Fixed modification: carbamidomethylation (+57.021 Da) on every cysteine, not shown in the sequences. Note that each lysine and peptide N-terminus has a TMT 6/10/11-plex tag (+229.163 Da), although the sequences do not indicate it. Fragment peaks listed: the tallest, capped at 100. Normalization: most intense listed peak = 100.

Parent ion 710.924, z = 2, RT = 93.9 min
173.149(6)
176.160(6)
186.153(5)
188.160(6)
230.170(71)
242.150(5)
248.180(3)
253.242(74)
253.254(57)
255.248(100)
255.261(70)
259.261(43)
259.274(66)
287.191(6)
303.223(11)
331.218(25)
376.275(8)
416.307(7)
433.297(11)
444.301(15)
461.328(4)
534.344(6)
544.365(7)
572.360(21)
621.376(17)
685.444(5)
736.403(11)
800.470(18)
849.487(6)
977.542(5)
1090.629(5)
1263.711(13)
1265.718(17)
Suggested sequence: TLQIDSTGK
Probability: 99%
Other candidates: nothing close
Calculated monoisotopic mass: 1419.8339 Da
Backbone bonds with an ion: 8 of 8
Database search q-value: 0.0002
Source protein: NADH dehydrogenase [ubiquinone] 1 alpha subcomplex assembly factor 4 (MGAL_10B070690, A0A8B6G580)
Stretches of unproven order: none
Fragment annotation: 230.170 (whole tag) | 303.223 (a1) | 331.218 (b1) | 376.275 (y1) | 416.307 (a2) | 433.297 (y2) | 444.301 (b2) | 534.344 (y3) | 544.365 (a3) | 572.360 (b3) | 621.376 (y4) | 685.444 (b4) | 736.403 (y5) | 800.470 (b5) | 849.487 (y6) | 977.542 (y7) | 1090.629 (y8)

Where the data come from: Organism: Mytilus galloprovincialis. Sample details: material: oocytes; multiplexed conditions: seawater control, DMSO 1.5 M, ethylene glycol 1.5 M, each cryoprotectant with flash freezing or monitored slow freezing; fraction: 5. The digest was prepared with trypsin. Instrument used: LTQ Orbitrap Elite.